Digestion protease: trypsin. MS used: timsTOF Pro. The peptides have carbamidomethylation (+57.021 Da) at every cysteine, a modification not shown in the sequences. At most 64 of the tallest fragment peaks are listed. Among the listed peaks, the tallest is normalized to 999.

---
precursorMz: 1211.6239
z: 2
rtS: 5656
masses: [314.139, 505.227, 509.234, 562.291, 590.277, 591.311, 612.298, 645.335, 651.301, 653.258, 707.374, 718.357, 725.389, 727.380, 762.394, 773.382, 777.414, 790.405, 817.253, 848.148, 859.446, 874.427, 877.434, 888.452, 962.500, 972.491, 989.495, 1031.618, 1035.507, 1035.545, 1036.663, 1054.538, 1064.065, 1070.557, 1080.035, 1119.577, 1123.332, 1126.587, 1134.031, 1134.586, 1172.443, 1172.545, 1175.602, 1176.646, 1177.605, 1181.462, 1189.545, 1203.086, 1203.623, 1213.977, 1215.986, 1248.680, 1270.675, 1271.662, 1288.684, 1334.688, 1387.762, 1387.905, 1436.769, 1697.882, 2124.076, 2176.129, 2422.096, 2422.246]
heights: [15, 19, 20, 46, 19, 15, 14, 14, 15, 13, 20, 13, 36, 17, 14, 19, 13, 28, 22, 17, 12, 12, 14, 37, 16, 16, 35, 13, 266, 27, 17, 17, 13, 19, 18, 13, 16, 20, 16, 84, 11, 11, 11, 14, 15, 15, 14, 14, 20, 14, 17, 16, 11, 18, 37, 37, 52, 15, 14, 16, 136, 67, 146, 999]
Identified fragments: 1035.51: y9 | 1134.59: y10 | 1334.69: y12 | 1697.88: y15 | 2124.08: y19 | 1126.59: y20(2+) | 612.30: b6 | 725.39: b7 | 888.45: b8 | 989.50: b9 | 1175.60: b11 | 1288.68: b12 | 1387.76: b13 | 707.37: b7-18 | 1070.56: b10-18 | 1270.68: b12-18 | 1271.66: b12-17 | 2422.25: prec | 314.14: int PDT
Proposed peptide: GLQPDTLYTVSLVPVFTETEGR [90%]
Modified residues: none | Elemental formula: C109H172N26O36 | Precursor mass error: -3.9 ppm | Explained intensity: 67% | Bonds covered: 10 of 21 | Neutral mass: 2421.233 Da